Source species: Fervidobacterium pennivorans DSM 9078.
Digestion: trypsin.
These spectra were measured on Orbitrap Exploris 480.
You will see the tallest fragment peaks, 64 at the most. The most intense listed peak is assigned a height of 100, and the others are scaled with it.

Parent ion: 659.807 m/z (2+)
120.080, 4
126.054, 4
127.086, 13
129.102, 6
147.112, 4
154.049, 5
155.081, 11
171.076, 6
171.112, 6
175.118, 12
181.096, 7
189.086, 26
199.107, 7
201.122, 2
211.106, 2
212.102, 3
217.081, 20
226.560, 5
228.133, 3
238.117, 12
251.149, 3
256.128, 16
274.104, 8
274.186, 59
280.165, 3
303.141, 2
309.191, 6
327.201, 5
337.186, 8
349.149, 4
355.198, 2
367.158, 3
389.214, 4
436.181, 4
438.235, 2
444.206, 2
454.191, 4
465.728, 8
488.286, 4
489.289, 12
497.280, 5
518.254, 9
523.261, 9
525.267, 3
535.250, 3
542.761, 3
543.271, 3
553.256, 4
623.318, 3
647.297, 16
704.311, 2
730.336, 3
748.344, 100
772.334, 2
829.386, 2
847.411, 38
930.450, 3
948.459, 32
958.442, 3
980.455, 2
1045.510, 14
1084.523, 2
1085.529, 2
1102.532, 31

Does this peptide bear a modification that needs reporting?
None.

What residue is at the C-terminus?
Residue: arginine (R).

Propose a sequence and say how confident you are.
SEGPTVTEEDVR
Chance of being right: 0.99

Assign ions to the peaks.
748.344 y6, 274.186 y2, 847.411 y7, 948.459 y8, 1102.532 y10, 189.086 a2, 217.081 b2, 256.128 GPT internal, 647.297 y5, 1045.510 y9, 127.086 GP-CO internal, 238.117 GPT-H2O internal, 175.118 y1, 155.081 GP internal, 523.261 y9(2+), 518.254 y4, 465.728 y8-H2O(2+), 274.104 b3, 181.096 PT-H2O internal, 199.107 PT internal, 171.112 PT-CO internal, 553.256 b6-H2O, 389.214 y3, 454.191 b5-H2O, 930.450 y8-H2O, 542.761 y10-H2O(2+), 730.336 y6-H2O, 201.122 TV internal, 1085.529 y10-H2O 13C, 1084.523 y10-H2O, 355.198 GPTV internal

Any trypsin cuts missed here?
Missed sites: 0.

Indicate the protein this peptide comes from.
Fructose-1-phosphate kinase/fructose-6-phosphate kinase (Ferpe_1080, H9UCE2), residues 111 to 122.

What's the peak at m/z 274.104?
That's b3 at m/z 274.104, in other words the first 3 residues (SEG), charge 1+.